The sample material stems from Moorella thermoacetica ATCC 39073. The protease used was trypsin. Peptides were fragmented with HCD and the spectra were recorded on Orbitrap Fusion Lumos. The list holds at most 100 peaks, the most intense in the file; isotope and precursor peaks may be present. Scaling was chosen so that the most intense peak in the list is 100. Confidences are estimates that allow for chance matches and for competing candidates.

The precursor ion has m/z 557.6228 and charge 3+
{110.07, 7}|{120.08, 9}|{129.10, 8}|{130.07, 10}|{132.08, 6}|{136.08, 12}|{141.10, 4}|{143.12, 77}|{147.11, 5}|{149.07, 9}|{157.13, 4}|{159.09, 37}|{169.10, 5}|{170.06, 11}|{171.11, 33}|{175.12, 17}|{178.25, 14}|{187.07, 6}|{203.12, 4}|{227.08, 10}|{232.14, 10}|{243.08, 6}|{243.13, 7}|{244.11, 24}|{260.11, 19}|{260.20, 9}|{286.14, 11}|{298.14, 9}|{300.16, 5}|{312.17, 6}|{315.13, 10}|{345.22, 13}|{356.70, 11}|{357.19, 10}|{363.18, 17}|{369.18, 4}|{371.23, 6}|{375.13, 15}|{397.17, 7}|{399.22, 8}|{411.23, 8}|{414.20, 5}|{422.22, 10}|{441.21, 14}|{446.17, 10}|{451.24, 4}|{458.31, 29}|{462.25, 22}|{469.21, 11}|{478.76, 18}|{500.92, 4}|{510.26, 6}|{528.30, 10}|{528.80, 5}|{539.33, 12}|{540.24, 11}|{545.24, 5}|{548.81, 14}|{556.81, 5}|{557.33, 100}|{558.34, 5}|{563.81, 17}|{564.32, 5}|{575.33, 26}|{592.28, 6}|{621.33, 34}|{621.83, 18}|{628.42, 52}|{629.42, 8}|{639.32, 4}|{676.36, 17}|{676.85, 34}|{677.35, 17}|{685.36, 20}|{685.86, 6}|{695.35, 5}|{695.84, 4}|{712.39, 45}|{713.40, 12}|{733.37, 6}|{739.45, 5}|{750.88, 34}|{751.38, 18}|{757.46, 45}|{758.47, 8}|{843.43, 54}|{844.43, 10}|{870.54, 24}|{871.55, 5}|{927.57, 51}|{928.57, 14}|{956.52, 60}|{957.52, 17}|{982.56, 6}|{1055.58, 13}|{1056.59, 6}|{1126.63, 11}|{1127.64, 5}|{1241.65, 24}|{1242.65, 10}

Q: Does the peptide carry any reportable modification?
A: No, there is none to report.

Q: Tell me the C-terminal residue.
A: Arginine [R].

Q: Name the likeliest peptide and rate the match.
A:
#1 AVMQDAVLMHLVGMR (confidence 99%)

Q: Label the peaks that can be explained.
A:
- a2, 143.12
- y8, 956.52
- y7, 843.43
- y6, 712.39
- y12-NH3²⁺, 676.85
- y13²⁺, 750.88
- y11²⁺, 621.33
- b2, 171.11
- y5, 575.33
- y11, 1241.65
- y4, 462.25
- y12²⁺, 685.36
- internal MQ, 260.11
- y11²⁺ M+1, 621.83
- y13²⁺ M+1, 751.38
- y8²⁺, 478.76
- y8 M+1, 957.52
- y12-NH3²⁺ M+1, 677.35
- y1, 175.12
- y3, 363.18
- y12-H2O²⁺, 676.36
- y10²⁺, 563.81
- internal MQD, 375.13
- y9, 1055.58
- y6 M+1, 713.40
- internal DAV, 286.14
- y6²⁺, 356.70
- y10, 1126.63
- y7 M+1, 844.43
- y9²⁺, 528.30
- y7²⁺, 422.22
- internal MQDA, 446.17
- y11 M+1, 1242.65
- internal QDA, 315.13
- internal DAVL, 399.22
- Imm-H, 110.07
- y12²⁺ M+1, 685.86
- internal DA, 187.07
- y9 M+1, 1056.59
- b5, 545.24
- y10²⁺ M+1, 564.32
- y9²⁺ M+1, 528.80
- y10 M+1, 1127.64
- internal QDAV, 414.20
- y13³⁺, 500.92